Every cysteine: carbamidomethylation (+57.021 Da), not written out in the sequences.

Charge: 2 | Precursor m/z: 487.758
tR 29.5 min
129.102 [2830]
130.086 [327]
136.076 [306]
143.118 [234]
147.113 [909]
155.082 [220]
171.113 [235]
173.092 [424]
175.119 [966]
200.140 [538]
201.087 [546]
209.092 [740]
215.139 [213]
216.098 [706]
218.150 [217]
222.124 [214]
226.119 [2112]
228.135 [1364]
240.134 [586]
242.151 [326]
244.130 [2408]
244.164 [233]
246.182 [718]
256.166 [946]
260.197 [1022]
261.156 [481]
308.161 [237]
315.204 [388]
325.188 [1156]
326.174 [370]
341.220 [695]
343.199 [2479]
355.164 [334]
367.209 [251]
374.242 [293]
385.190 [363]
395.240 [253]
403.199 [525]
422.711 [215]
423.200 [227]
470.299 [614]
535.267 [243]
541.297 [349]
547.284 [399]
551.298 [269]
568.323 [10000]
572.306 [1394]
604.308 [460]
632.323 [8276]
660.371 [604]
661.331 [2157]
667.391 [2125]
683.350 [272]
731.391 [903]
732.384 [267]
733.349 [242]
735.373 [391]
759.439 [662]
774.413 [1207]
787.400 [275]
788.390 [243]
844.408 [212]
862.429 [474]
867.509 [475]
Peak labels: y1 +R (175.12), y4 +NVM(+15.99) (535.27), y5 +P (632.32), y6 +V (731.39), b2 +DK (244.13), b3 +V (343.20), y5-CH4SO (568.32), y6-CH4SO (667.39), b2-H2O (226.12), b3-H2O (325.19), b3-NH3 (326.17), a3 (315.20)
Rank 1: DKVPNVM(+15.99)R
Probability correct: 0.98
Modifications: oxidation on M7
Calculated mass: 973.5015 Da
Share of listed intensity explained: 52%
Neutral mass: 973.501 Da
Residues the ladder does not order: D1-K2, N5-M7

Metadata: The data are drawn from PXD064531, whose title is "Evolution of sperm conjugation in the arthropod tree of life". Recorded for this sample: organism: Cuerna striata; material: spermatostyles (pooled from several males); extract: SDS-PAGE gel slice, in-gel tryptic digest; fraction: gel slice 2. Protease used: trypsin. For these measurements the instrument was Orbitrap Fusion Lumos.